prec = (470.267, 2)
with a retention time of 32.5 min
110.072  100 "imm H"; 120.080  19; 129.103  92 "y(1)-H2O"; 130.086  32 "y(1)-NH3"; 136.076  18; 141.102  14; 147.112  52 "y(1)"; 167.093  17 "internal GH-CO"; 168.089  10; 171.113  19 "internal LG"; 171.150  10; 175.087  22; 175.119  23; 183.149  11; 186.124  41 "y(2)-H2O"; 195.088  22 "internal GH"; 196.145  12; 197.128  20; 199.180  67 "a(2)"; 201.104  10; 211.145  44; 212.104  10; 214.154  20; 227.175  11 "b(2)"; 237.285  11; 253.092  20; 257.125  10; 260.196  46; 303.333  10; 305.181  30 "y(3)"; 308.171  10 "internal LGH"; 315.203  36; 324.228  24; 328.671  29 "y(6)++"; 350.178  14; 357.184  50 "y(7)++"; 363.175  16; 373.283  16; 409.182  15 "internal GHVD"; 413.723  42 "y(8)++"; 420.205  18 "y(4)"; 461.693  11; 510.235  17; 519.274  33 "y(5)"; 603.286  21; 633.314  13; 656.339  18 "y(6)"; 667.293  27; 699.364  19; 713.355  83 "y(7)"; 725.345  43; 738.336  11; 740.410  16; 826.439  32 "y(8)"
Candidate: ILGHVDTGK
Confidence in the match: 99%
Molecular formula: C41H70N12O13
Explained intensity: 57%
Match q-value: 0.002
From protein: Eukaryotic translation initiation factor 5B (FUN12, Q5A782)
Protein positions: 425-433
Peptide ends: one end was not made by the enzyme

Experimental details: Proteolysis: trypsin. Fragmented using HCD.